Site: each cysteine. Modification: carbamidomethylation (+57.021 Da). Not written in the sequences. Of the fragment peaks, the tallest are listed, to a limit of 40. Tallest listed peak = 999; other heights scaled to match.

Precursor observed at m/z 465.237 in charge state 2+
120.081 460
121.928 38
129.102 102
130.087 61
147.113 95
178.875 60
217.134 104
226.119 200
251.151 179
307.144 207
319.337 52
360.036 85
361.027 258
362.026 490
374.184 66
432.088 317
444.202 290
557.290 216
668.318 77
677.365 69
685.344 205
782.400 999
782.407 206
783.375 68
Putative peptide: FPQLHCK, 99%
Explained intensity: 65%
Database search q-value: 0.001
Residues the ladder does not order: none
Fragment matches:
120.081  imm(F)
129.102  y(1)-H2O
130.087  y(1)-NH3
147.113  y(1)
217.134  a(2)
226.119  PQ internal
251.151  LH internal
307.144  y(2)
444.202  y(3)
557.290  y(4)
668.318  y(5)-NH3
685.344  y(5)
782.400  y(6)

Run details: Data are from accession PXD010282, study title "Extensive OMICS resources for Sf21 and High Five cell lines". Species listed for the study: Spodoptera frugiperda and Trichoplusia ni. Sample details: strain: High Five; material: cells; extract: tryptic peptides, high pH reversed-phase prefractionated; method: MaxQuant Andromeda peak list, HCD FTMS. Cleavage enzyme: trypsin. Note that fragments of known charge are reported as if singly charged.